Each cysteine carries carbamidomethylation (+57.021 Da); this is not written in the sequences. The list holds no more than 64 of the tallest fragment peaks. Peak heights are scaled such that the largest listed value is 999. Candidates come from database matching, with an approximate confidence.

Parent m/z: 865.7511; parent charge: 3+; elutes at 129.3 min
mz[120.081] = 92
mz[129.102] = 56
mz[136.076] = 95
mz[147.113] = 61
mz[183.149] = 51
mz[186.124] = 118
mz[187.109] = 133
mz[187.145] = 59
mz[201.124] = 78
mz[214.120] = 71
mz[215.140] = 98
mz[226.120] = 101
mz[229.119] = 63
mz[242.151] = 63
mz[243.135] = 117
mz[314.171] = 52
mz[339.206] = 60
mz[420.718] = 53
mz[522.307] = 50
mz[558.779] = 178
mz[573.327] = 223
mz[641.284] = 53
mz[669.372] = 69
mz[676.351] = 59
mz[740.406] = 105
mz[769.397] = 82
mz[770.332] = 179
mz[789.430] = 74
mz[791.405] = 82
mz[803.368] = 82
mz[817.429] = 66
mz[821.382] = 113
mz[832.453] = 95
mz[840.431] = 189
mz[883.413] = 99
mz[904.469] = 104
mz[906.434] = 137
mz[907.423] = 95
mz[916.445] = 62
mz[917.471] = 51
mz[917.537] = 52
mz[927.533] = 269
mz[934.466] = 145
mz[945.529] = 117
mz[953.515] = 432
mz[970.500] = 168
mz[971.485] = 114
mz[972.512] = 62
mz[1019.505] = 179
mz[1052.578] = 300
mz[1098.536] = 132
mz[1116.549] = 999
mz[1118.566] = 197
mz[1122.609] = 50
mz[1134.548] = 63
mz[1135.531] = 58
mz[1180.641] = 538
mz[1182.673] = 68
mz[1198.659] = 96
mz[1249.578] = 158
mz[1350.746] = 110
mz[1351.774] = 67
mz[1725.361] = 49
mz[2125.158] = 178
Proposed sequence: ITEYADQLLADLDDLDW[Dioxidation]PESLK
Conf.: good, 90%
PTMs: dioxidation on W17 | Calculated monoisotopic mass: 2594.2276 Da | Precursor error: +1.5 ppm | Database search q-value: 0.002 | Protein match: Leucine--tRNA ligase (leuS, P67512) | Location: 194-215 | Measured neutral mass: 2594.231 Da | Order not shown by the fragments: I1-T2, E3-Q7, L9-A10, D11-L12, P18-L21
Assigned peaks:
mz[120.081] = 92 <unassigned>
mz[129.102] = 56 <unassigned>
mz[136.076] = 95 <imm(Y)>
mz[147.113] = 61 <y1>
mz[183.149] = 51 <unassigned>
mz[186.124] = 118 <unassigned>
mz[187.109] = 133 <unassigned>
mz[187.145] = 59 <a2>
mz[201.124] = 78 <unassigned>
mz[214.120] = 71 <unassigned>
mz[215.140] = 98 <b2>
mz[226.120] = 101 <unassigned>
mz[229.119] = 63 <unassigned>
mz[242.151] = 63 <unassigned>
mz[243.135] = 117 <unassigned>
mz[314.171] = 52 <unassigned>
mz[339.206] = 60 <unassigned>
mz[420.718] = 53 <unassigned>
mz[522.307] = 50 <unassigned>
mz[558.779] = 178 <y9-H2O 2+>
mz[573.327] = 223 <y5>
mz[641.284] = 53 <unassigned>
mz[669.372] = 69 <unassigned>
mz[676.351] = 59 <unassigned>
mz[740.406] = 105 <unassigned>
mz[769.397] = 82 <unassigned>
mz[770.332] = 179 <unassigned>
mz[789.430] = 74 <unassigned>
mz[791.405] = 82 <y6>
mz[803.368] = 82 <b7-H2O>
mz[817.429] = 66 <unassigned>
mz[821.382] = 113 <b7>
mz[832.453] = 95 <unassigned>
mz[840.431] = 189 <unassigned>
mz[883.413] = 99 <unassigned>
mz[904.469] = 104 <unassigned>
mz[906.434] = 137 <y7>
mz[907.423] = 95 <unassigned>
mz[916.445] = 62 <b8-H2O>
mz[917.471] = 51 <unassigned>
mz[917.537] = 52 <unassigned>
mz[927.533] = 269 <unassigned>
mz[934.466] = 145 <b8>
mz[945.529] = 117 <unassigned>
mz[953.515] = 432 <unassigned>
mz[970.500] = 168 <unassigned>
mz[971.485] = 114 <unassigned>
mz[972.512] = 62 <unassigned>
mz[1019.505] = 179 <y8>
mz[1052.578] = 300 <unassigned>
mz[1098.536] = 132 <unassigned>
mz[1116.549] = 999 <y9-H2O>
mz[1118.566] = 197 <b10>
mz[1122.609] = 50 <unassigned>
mz[1134.548] = 63 <y9>
mz[1135.531] = 58 <unassigned>
mz[1180.641] = 538 <unassigned>
mz[1182.673] = 68 <unassigned>
mz[1198.659] = 96 <unassigned>
mz[1249.578] = 158 <y10>
mz[1350.746] = 110 <unassigned>
mz[1351.774] = 67 <unassigned>
mz[1725.361] = 49 <unassigned>
mz[2125.158] = 178 <unassigned>

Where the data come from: Sample organism: Staphylococcus aureus. The proteins had been digested by trypsin. Acquisition instrument: Orbitrap Fusion Lumos.